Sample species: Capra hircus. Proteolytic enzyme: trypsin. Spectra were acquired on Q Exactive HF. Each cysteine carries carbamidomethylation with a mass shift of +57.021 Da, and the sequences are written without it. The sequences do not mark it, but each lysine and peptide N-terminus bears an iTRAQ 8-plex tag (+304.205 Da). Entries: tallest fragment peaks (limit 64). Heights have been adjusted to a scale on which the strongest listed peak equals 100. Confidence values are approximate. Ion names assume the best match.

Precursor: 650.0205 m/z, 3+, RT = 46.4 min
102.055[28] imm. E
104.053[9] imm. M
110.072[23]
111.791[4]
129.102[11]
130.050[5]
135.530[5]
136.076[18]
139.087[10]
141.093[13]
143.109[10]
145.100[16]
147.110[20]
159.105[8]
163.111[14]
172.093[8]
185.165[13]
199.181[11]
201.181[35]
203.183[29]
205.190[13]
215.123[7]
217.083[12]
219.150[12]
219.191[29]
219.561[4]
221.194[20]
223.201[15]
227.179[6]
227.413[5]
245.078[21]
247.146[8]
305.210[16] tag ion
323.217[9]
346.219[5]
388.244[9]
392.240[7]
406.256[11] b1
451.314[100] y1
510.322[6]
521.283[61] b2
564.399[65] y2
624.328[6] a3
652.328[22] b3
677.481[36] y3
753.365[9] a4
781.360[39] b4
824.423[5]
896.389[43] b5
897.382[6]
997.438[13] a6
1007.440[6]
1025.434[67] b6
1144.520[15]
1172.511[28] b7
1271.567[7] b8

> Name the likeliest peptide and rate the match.
TDMEN(+0.98)EFVIIK
Probability correct: 99%

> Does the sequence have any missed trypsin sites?
No site was missed.

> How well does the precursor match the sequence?
Taking 650.0234 as the calculated m/z, the error equals -4.5 ppm.